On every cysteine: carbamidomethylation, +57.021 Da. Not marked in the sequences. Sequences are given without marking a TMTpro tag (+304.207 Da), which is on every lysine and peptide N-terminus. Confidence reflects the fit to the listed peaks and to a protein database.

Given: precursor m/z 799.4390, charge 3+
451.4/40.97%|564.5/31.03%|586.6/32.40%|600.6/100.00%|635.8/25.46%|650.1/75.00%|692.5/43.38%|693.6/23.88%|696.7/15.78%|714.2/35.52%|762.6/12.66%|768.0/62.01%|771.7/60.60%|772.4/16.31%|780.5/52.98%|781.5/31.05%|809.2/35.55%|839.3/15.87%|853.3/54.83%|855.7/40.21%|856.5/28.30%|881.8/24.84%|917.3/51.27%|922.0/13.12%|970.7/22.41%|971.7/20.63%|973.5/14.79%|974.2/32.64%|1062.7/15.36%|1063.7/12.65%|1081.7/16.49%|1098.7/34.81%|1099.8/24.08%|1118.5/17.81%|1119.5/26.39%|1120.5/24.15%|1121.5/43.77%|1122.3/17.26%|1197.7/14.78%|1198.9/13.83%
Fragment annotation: y1 451.4, y2 564.5, b10^2 600.6, b11^2 650.1, y4 692.5, y4 M+1 693.6, y10^2 696.7, b12^2 714.2, b13-H2O^2 or b5-H2O 762.6, b13^2 771.7, b5 780.5, b5 M+1 781.5, y13^2 809.2, b14^2 853.3, y5 855.7, y5 M+1 856.5, b15^2 881.8, b16^2 917.3, y6 970.7, b17^2 973.5, b9 1062.7, b9 M+1 1063.7, y7-NH3 1081.7, y7 1098.7, y7 M+1 1099.8, y8 1197.7, y8 M+1 1198.9
Proposed sequence: SYGPAPGAGHVQDYGALK (very strong)
PTMs: only the fixed ones
Elemental formula: C96[13C]14H168N24[15N]4O31
Calculated mass: 2395.2781 Da
Order taken from the database: S1-A5, P6-A8

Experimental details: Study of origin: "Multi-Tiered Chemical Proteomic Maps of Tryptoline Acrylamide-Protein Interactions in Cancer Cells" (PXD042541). The biological source of the sample is Homo sapiens. Human cancer cells treated with alkynylated stereoprobes; labelled proteins enriched and analysed by multiplexed chemoproteomic LC-MS/MS on Orbitrap Fusion/Eclipse. Sample conditions: strain: Ramos; material: cells. Enzyme: trypsin. Precursor fragmentation: CID. MS2 resolution: low (0.5 m/z tolerance).